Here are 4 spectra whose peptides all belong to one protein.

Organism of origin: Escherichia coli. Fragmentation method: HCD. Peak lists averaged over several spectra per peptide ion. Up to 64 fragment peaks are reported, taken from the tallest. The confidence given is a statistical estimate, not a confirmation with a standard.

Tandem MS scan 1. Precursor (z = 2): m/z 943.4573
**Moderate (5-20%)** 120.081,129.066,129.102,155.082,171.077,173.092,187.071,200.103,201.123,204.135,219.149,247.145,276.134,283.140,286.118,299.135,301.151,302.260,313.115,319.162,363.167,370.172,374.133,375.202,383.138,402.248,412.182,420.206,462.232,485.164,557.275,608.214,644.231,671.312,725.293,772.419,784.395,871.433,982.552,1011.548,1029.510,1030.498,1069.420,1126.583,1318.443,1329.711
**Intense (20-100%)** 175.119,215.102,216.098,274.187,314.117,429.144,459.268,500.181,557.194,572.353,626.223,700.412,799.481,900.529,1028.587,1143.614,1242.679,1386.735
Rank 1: C[+39.9949]AVDAGSVDQTVQLGQVR
Probability: 99%
Identified fragments: {"175.119": "y1", "274.187": "y2", "402.248": "y3", "459.268": "y4", "572.353": "y5", "700.412": "y6", "799.481": "y7", "900.529": "y8", "1028.587": "y9", "1143.614": "y10", "1242.679": "y11", "1329.711": "y12", "1386.735": "y13", "314.117": "b3", "429.144": "b4", "500.181": "b5", "644.231": "b7", "1126.583": "y10-NH3", "626.223": "b7-H2O", "725.293": "b8-H2O", "1069.420": "b11-H2O", "129.066": "internal AG", "187.071": "internal DA", "201.123": "internal TV", "215.102": "internal VD", "216.098": "internal AGS"}

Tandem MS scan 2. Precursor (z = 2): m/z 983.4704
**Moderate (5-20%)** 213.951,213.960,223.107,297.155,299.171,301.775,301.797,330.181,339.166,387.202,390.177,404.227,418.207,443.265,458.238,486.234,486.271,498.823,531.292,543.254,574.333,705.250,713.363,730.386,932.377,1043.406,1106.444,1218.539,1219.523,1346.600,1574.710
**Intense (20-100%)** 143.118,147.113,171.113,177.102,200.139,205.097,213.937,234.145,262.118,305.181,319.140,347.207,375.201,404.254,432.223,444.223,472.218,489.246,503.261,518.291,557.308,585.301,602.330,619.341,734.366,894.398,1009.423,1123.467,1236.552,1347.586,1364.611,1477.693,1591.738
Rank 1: AVGFNIQLNDC[+57.0215]DTNVASK
Probability: 99%
Identified fragments: {"147.113": "y1", "234.145": "y2", "305.181": "y3", "404.254": "y4", "518.291": "y5", "619.341": "y6", "734.366": "y7", "894.398": "y8", "1009.423": "y9", "1123.467": "y10", "1236.552": "y11", "1364.611": "y12", "1477.693": "y13", "1591.738": "y14", "171.113": "b2", "375.201": "b4", "489.246": "b5", "602.330": "b6", "730.386": "b7", "1106.444": "y10-NH3", "1218.539": "y11-H2O", "1219.523": "y11-NH3", "1346.600": "y12-H2O", "1574.710": "y14-NH3", "472.218": "b5-NH3", "585.301": "b6-NH3", "713.363": "b7-NH3", "143.118": "a2", "200.139": "a3", "347.207": "a4", "574.333": "a6", "177.102": "internal GF-CO", "205.097": "internal GF", "262.118": "internal FN", "319.140": "internal GFN", "418.207": "internal VGFN", "432.223": "internal GFNI", "503.261": "internal FNIQ"}

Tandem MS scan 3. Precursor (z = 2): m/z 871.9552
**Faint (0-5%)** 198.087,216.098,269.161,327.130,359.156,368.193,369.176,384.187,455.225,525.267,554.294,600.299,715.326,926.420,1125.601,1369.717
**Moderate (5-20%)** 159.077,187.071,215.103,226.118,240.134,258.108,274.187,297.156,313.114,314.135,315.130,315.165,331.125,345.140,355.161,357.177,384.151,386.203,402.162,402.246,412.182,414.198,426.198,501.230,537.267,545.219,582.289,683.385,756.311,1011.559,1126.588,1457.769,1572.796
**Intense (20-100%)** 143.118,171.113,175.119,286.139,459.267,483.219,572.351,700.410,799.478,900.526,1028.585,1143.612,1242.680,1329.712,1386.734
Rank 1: AVDAGSVDQTVQLGQVR
Probability: 99%
Identified fragments: {"175.119": "y1", "274.187": "y2", "402.246": "y3", "459.267": "y4", "572.351": "y5", "700.410": "y6", "799.478": "y7", "900.526": "y8", "1028.585": "y9", "1143.612": "y10", "1242.680": "y11", "1329.712": "y12", "1386.734": "y13", "1457.769": "y14", "1572.796": "y15", "171.113": "b2", "286.139": "b3", "357.177": "b4", "414.198": "b5", "501.230": "b6", "600.299": "b7", "715.326": "b8", "683.385": "y6-NH3", "1011.559": "y9-NH3", "1125.601": "y10-H2O", "1126.588": "y10-NH3", "1369.717": "y13-NH3", "483.219": "b6-H2O", "582.289": "b7-H2O", "926.420": "b10-H2O", "143.118": "a2", "386.203": "a5", "159.077": "internal DA-CO", "187.071": "internal DA", "198.087": "internal AGS-H2O", "215.103": "internal VD", "216.098": "internal AGS", "315.165": "internal AGSV", "327.130": "internal DQT-H2O", "331.125": "internal DAGS", "345.140": "internal DQT", "359.156": "internal GSVD"}

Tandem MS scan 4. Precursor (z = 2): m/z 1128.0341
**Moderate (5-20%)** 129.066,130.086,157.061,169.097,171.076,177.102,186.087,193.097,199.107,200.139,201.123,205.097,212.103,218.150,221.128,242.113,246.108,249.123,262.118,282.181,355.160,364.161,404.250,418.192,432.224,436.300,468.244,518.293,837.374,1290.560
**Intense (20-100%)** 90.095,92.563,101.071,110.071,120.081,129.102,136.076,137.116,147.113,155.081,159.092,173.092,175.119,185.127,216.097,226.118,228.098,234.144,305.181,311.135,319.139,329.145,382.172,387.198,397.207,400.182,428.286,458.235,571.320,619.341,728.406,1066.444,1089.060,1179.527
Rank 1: ATSSAVGFNIQLNDCDTNVASK
Probability: 99%
Identified fragments: {"147.113": "y1", "234.144": "y2", "305.181": "y3", "404.250": "y4", "518.293": "y5", "619.341": "y6", "837.374": "y8", "1066.444": "y10", "1179.527": "y11", "173.092": "b2", "418.192": "b5", "129.102": "y1-H2O", "130.086": "y1-NH3", "1290.560": "y12-NH3", "155.081": "b2-H2O", "242.113": "b3-H2O", "329.145": "b4-H2O", "400.182": "b5-H2O", "228.098": "internal SSA-H2O", "246.108": "internal SSA", "319.139": "internal GFN", "432.224": "internal GFNI", "101.071": "immonium Q", "120.081": "immonium F"}

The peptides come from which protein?
Type-1 fimbrial protein, A chain (fimA, P04128).

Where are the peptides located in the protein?
CAVDAGSVDQTVQLGQVR (44-61), AVDAGSVDQTVQLGQVR (45-61), ATSSAVGFNIQLNDCDTNVASK (70-91), AVGFNIQLNDCDTNVASK (74-91).

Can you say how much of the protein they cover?
They account for 40 of the protein's 182 residues (22%).